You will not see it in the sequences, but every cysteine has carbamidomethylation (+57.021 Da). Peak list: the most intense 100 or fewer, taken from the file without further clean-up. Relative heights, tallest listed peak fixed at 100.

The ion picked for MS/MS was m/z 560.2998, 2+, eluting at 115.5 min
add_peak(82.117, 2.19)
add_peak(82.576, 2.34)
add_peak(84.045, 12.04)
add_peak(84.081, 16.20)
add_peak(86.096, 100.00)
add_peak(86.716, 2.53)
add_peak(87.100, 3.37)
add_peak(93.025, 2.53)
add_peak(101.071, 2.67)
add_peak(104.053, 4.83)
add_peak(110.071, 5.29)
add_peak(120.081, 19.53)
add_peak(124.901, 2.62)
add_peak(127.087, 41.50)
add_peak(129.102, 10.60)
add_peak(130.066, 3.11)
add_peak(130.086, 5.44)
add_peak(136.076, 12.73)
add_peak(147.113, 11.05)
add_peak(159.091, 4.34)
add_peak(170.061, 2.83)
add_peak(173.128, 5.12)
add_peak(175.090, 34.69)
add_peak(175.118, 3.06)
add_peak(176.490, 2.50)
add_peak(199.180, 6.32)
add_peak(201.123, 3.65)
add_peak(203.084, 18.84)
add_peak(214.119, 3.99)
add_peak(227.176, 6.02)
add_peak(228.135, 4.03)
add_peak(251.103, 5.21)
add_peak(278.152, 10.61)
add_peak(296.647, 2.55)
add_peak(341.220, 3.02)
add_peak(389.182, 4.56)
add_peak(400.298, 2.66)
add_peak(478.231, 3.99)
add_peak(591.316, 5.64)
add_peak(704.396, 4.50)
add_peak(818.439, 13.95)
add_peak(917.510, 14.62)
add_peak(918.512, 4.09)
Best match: AMVNILAEMK (confidence 0.99)
Modified residues: none; Elemental formula: C48H86N12O14S2; Intensity explained: 70%; Bond coverage: 7 of 9; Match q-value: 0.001; Protein: 3-dehydroquinate dehydratase (aroQ, Q48255); Protein's organism: Helicobacter pylori; Neutral mass: 1118.585 Da; Peptide ends: one end was not made by the enzyme
Assigned peaks: imm E-H2O at 84.045, imm K-NH3 at 84.081, imm L/I at 86.096, imm L/I isotope at 87.100, imm M at 104.053, y1-H2O at 129.102, y1-NH3 at 130.086, y1 at 147.113, a2 at 175.090, internal IL-CO at 199.180, b2 at 203.084, internal VN at 214.119, internal IL at 227.176, internal NI at 228.135, y2 at 278.152, internal NIL at 341.220, y3-H2O at 389.182, y4 at 478.231, y5 at 591.316, y6 at 704.396, y7 at 818.439, y8 at 917.510, y8 isotope at 918.512

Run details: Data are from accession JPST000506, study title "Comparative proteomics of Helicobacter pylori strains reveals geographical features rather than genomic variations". Sample details: organism: Helicobacter pylori. The protease here was trypsin.